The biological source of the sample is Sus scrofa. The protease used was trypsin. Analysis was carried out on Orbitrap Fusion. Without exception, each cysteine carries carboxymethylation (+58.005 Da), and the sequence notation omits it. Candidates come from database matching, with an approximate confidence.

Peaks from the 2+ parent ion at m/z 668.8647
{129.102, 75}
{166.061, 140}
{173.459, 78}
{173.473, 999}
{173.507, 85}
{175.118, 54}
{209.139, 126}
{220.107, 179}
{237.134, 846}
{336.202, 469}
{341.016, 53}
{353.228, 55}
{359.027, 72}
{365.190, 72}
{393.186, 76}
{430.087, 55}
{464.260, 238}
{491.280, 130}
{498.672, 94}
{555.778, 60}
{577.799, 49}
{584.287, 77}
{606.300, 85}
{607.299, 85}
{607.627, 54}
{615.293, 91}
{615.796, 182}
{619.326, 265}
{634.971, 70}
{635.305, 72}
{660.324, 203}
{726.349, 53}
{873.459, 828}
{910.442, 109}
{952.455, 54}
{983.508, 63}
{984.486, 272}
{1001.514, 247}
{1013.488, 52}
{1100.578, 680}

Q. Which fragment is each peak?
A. 491.280 -> y5, 606.300 -> y6, 873.459 -> y9, 1001.514 -> y10, 1100.578 -> y11, 619.326 -> y12^2, 237.134 -> b2, 336.202 -> b3, 464.260 -> b4, 129.102 -> y1-H2O, 983.508 -> y10-H2O, 984.486 -> y10-NH3, 209.139 -> a2, 365.190 -> int. HVQ

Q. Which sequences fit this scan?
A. VHVQPAVDTSGVK
How sure: 0.99

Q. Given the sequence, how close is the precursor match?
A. Referenced to the computed m/z of 668.8646, the error is +0.1 ppm.

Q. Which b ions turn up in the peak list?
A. b2, b3 and b4.

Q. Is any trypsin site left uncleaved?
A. It has none.

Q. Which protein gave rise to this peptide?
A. Filamin C (FLNC, A0A8D0QL10), residues 1264 to 1276; the same sequence is also encoded elsewhere (other genes: 10).